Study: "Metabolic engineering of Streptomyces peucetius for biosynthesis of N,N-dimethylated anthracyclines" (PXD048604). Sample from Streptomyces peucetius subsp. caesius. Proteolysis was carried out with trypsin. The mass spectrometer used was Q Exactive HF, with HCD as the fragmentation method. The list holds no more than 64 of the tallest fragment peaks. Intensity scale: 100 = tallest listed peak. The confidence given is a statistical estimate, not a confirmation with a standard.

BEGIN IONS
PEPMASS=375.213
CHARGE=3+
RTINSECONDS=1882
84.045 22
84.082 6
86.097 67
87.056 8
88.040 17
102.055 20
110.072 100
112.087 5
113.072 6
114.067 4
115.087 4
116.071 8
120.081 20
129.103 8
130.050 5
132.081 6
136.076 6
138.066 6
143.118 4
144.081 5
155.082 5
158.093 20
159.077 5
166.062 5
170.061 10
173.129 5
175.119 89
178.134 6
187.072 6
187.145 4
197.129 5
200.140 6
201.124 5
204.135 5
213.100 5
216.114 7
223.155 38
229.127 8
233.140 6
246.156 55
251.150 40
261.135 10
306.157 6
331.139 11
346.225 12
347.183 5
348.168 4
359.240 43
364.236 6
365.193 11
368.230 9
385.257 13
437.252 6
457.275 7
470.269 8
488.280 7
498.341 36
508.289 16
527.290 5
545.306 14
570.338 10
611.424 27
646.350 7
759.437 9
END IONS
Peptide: NLHLTGEIAR
Confidence in the match: 0.50
Alternative assignments: NLHLTGELAR (confidence 0.50)
Precursor neutral mass: 1122.617 Da
Assigned peaks under the best match: 110.072: imm(H) | 175.119: y1 | 86.097: imm(L/I) | 246.156: y2 | 359.240: y3 | 251.150: internal LH | 223.155: internal LH-CO | 84.045: imm(E-H2O) | 158.093: y1-NH3 | 102.055: imm(E) | 545.306: y5 | 365.193: b3 | 759.437: y7 | 470.269: y4-H2O | 229.127: y2-NH3 | 87.056: a1 | 646.350: y6 | 488.280: y4 | 187.072: internal GE | 364.236: internal LHL | 200.140: a2 | 112.087: imm(R-NH3) | 159.077: internal TG | 527.290: y5-H2O | 347.183: b3-H2O | 348.168: b3-NH3